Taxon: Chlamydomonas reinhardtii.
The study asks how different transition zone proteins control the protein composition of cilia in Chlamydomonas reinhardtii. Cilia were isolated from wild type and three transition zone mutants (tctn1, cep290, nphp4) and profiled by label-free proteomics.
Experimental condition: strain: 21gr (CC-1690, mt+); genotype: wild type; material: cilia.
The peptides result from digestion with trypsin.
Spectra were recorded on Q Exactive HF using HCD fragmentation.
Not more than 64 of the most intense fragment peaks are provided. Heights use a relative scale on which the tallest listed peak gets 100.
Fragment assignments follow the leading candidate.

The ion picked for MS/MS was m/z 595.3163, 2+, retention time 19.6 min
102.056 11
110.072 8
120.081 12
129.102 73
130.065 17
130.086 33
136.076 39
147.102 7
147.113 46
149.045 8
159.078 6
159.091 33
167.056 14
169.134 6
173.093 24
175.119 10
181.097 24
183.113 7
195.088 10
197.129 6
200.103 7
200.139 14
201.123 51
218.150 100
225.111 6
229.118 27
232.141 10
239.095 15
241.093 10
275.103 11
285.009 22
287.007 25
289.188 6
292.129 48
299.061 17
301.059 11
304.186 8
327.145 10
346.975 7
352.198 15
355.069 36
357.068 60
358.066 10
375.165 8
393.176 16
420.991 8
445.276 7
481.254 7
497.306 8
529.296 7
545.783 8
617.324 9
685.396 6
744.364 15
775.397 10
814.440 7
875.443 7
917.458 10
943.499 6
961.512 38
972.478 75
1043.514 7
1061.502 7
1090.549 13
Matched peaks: 102.056 is immonium E; 120.081 is immonium F; 129.102 is y1-H2O; 130.086 is y1-NH3; 147.113 is y1; 200.139 is y2-H2O; 201.123 is a2; 218.150 is y2; 229.118 is b2; 481.254 is y8(2+); 529.296 is y5; 545.783 is y9(2+); 685.396 is y6; 814.440 is y7; 943.499 is y8-H2O; 961.512 is y8; 972.478 is b8; 1043.514 is b9; 1090.549 is y9
Putative IDs: {"VEFERPVDAK": 0.99}
Formula: C53H84N14O17
Calculated mass: 1188.6139 Da
Precursor error: +3.5 ppm
Intensity explained: 45%
Cleavages seen: 7 of 9
Source protein: Dynein gamma chain, flagellar outer arm (ODA2, Q39575)
Species: Chlamydomonas reinhardtii
Neutral mass: 1188.618 Da
Order taken from the database: P6-D8